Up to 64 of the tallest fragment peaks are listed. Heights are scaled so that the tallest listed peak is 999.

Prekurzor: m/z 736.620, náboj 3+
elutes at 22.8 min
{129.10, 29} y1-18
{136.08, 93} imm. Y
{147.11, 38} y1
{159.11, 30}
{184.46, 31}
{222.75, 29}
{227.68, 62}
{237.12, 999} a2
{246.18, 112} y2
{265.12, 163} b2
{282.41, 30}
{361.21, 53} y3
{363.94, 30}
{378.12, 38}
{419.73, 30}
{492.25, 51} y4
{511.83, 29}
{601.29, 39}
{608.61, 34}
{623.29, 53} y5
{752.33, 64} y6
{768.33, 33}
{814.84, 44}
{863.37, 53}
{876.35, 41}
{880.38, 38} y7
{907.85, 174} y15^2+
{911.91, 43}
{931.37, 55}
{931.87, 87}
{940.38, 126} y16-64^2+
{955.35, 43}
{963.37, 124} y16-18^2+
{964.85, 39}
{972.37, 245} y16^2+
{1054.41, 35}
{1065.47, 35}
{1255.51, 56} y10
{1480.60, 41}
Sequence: TYEGM(+15.99)MHSSC(+57.02)QQEMMDVK (0.55); TYEGMM(+15.99)HSSC(+57.02)QQEMMDVK (0.40)
The site of the modification is ambiguous.
Organism: Homo sapiens

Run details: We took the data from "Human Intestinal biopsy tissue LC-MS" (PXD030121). Organism(s): Homo sapiens. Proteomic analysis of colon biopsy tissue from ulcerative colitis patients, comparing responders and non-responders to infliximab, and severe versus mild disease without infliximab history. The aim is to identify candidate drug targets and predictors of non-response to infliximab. Digest: trypsin. Instrument: Orbitrap Exploris 480 (fragmentation by HCD).